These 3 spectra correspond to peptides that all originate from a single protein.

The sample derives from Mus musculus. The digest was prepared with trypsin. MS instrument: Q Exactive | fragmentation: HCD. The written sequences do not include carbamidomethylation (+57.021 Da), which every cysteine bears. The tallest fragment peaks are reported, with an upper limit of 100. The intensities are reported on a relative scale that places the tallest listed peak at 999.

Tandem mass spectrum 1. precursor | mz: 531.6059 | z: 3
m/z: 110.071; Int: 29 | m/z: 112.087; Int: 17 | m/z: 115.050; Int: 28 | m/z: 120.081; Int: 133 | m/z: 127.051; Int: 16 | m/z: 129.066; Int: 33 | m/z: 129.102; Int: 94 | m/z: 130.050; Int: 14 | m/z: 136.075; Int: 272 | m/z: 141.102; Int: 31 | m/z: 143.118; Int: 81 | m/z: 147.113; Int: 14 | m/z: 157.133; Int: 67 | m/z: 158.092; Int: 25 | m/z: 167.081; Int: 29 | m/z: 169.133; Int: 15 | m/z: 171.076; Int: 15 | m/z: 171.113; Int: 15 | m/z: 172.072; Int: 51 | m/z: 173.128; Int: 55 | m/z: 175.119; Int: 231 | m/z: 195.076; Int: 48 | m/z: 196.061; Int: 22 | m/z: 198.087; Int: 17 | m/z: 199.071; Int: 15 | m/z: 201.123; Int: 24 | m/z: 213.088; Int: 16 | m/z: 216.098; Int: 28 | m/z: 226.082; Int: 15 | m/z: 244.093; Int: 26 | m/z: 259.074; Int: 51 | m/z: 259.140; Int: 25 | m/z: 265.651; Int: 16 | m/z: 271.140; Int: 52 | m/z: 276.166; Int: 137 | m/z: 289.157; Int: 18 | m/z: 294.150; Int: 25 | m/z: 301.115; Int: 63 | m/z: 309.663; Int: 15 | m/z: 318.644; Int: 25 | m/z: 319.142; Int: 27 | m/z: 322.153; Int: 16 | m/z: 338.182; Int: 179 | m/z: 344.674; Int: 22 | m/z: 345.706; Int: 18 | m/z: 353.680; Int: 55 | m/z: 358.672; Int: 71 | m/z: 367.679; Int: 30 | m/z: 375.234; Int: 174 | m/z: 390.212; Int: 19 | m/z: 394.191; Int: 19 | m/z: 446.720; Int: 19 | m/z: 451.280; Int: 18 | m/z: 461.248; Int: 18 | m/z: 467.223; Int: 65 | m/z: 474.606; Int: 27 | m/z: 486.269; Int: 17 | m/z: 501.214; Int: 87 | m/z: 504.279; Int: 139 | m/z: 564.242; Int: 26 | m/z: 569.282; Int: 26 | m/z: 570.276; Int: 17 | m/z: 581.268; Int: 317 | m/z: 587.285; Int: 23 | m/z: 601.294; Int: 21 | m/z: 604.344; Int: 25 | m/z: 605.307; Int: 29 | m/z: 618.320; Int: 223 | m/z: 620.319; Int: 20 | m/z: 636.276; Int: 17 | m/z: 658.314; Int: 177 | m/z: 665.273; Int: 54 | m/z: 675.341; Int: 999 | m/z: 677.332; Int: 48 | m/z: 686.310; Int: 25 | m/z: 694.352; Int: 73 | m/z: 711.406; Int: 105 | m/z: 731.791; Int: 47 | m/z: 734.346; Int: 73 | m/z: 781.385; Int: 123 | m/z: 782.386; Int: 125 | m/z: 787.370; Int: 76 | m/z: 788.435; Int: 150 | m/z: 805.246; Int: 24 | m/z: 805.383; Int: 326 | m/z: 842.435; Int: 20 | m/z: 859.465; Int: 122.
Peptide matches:
1. FK[GG]NTEAIGNEVTR | 0.99
Identified fragments: 175.119 [y1]; 276.166 [y2]; 375.234 [y3]; 504.279 [y4]; 618.320 [y5]; 309.663 [y5²⁺]; 675.341 [y6]; 788.435 [y7]; 859.465 [y8]; 390.212 [b2]; 605.307 [b4]; 734.346 [b5]; 367.679 [b5²⁺]; 805.383 [b6]; 158.092 [y1-NH3]; 259.140 [y2-NH3]; 486.269 [y4-H2O]; 601.294 [y5-NH3]; 658.314 [y6-NH3]; 842.435 [y8-NH3]; 587.285 [b4-H2O]; 294.150 [b4-H2O²⁺]; 358.672 [b5-H2O²⁺]; 787.370 [b6-H2O]; 394.191 [b6-H2O²⁺]; 143.118 [internal IG-CO]; 171.113 [internal IG]; 172.072 [internal GN]; 173.128 [internal VT-CO]; 198.087 [internal NT-H2O]; 201.123 [internal VT]; 216.098 [internal NT]; 226.082 [internal NE-H2O]; 244.093 [internal NE]; 301.115 [internal GNE]; 112.087 [R-NH3 immonium]; 120.081 [F immonium]

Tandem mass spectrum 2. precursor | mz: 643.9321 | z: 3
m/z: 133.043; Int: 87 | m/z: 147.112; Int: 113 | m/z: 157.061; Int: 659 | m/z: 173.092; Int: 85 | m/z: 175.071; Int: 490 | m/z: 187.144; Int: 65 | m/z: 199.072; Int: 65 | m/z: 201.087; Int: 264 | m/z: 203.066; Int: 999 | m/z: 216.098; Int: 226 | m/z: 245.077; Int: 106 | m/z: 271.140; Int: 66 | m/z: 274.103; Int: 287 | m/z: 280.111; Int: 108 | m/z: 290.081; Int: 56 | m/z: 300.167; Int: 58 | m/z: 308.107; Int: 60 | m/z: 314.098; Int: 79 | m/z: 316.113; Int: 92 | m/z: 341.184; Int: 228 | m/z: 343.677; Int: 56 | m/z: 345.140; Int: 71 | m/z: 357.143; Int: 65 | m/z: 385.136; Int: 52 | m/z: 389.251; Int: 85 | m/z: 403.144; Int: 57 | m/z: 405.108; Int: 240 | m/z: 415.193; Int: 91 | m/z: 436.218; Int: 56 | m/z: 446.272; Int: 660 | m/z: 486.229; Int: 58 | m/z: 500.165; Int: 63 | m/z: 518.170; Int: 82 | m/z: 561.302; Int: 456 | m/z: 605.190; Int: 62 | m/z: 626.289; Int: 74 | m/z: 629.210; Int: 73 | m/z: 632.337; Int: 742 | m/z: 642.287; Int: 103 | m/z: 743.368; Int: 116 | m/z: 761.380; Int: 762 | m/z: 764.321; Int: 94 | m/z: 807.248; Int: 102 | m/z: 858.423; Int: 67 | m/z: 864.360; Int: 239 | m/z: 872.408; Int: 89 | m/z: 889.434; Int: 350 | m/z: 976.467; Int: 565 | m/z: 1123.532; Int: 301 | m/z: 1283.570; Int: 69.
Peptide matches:
1. SDAEDECFSQEADGK[GG]K | 0.99
Identified fragments: 147.112 [y1]; 389.251 [y2]; 446.272 [y3]; 561.302 [y4]; 632.337 [y5]; 761.380 [y6]; 889.434 [y7]; 976.467 [y8]; 1123.532 [y9]; 1283.570 [y10]; 642.287 [y10²⁺]; 764.321 [y12²⁺]; 864.360 [y14²⁺]; 203.066 [b2]; 274.103 [b3]; 403.144 [b4]; 518.170 [b5]; 807.248 [b7]; 743.368 [y6-H2O]; 872.408 [y7-NH3]; 436.218 [y7-H2O²⁺]; 385.136 [b4-H2O]; 500.165 [b5-H2O]; 629.210 [b6-H2O]; 175.071 [a2]; 173.092 [internal AE-CO]; 201.087 [internal AE]; 216.098 [internal SQ]; 245.077 [internal ED]; 280.111 [internal CF-CO]; 290.081 [internal EC]; 300.167 [internal GK[GG]]; 308.107 [internal CF]; 316.113 [internal DAE]; 345.140 [internal SQE]; 405.108 [internal DEC]; 415.193 [internal DGK[GG]]; 486.229 [internal ADGK[GG]]; 133.043 [C(cam) immonium]

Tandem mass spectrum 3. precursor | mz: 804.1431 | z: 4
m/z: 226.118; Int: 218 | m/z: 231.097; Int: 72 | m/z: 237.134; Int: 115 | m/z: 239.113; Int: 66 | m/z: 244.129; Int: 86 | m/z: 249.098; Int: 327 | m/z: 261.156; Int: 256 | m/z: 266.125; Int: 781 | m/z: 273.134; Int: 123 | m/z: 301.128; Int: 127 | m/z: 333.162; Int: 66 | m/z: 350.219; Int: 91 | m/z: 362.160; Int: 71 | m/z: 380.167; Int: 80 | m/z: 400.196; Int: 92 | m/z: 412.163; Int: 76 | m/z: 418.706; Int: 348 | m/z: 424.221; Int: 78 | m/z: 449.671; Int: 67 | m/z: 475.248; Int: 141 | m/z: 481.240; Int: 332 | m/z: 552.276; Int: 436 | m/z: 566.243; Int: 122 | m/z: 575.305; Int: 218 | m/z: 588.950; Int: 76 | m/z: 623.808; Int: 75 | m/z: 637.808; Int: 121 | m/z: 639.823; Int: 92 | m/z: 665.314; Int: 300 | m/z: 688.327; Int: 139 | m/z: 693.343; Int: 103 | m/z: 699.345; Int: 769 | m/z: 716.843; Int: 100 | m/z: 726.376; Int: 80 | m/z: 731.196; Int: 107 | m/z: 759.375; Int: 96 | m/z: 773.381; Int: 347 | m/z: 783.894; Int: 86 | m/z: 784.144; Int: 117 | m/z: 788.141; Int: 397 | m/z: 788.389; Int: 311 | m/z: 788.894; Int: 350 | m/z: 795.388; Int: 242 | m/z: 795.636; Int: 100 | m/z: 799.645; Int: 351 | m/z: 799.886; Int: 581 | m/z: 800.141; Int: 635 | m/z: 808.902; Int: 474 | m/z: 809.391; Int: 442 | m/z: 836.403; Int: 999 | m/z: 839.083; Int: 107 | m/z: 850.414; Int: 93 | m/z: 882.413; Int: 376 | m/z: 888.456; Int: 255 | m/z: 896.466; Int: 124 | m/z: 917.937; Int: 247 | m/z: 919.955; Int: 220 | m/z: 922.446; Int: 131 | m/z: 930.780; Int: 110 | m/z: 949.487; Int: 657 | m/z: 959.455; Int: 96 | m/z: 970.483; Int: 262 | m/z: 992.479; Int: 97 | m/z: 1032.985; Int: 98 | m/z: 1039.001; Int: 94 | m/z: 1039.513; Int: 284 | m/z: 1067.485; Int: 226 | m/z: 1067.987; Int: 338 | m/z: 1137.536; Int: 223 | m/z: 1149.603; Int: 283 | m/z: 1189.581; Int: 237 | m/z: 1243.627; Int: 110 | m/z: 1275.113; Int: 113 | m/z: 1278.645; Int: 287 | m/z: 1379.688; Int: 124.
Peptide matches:
1. HQNWVSGLSQHTGLAM[Oxidation]ATESILHFAGYNK | 0.99
Identified fragments: 261.156 [y2]; 424.221 [y3]; 481.240 [y4]; 552.276 [y5]; 699.345 [y6]; 836.403 [y7]; 418.706 [y7²⁺]; 949.487 [y8]; 475.248 [y8²⁺]; 1149.603 [y10]; 575.305 [y10²⁺]; 1278.645 [y11]; 639.823 [y11²⁺]; 1379.688 [y12]; 919.955 [y17²⁺]; 970.483 [y18²⁺]; 1039.001 [y19²⁺]; 1275.113 [y24²⁺]; 850.414 [y24³⁺]; 266.125 [b2]; 380.167 [b3]; 566.243 [b4]; 665.314 [b5]; 333.162 [b5²⁺]; 922.446 [b8]; 1137.536 [b10]; 637.808 [b11²⁺]; 688.327 [b12²⁺]; 716.843 [b13²⁺]; 773.381 [b14²⁺]; 808.902 [b15²⁺]; 882.413 [b16²⁺]; 917.937 [b17²⁺]; 1032.985 [b19²⁺]; 1189.581 [b22²⁺]; 839.083 [b23³⁺]; 930.780 [b26³⁺]; 244.129 [y2-NH3]; 249.098 [b2-NH3]; 362.160 [b3-H2O]; 959.455 [b18-H2O²⁺]; 1067.485 [b20-H2O²⁺]; 1067.987 [b20-NH3²⁺]; 788.141 [p-CH4SO⁴⁺]; 799.645 [p-H2O⁴⁺]; 799.886 [p-NH3⁴⁺]; 231.097 [internal TE]; 239.113 [internal HT]; 273.134 [internal NW-CO]; 301.128 [internal NW]; 400.196 [internal NWV]; 788.389 [p-CH4SO⁴⁺ iso1]; 800.141 [p-NH3⁴⁺ iso1]

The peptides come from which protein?
Phosphatidylinositol 4-kinase alpha (Pi4ka, E9Q3L2).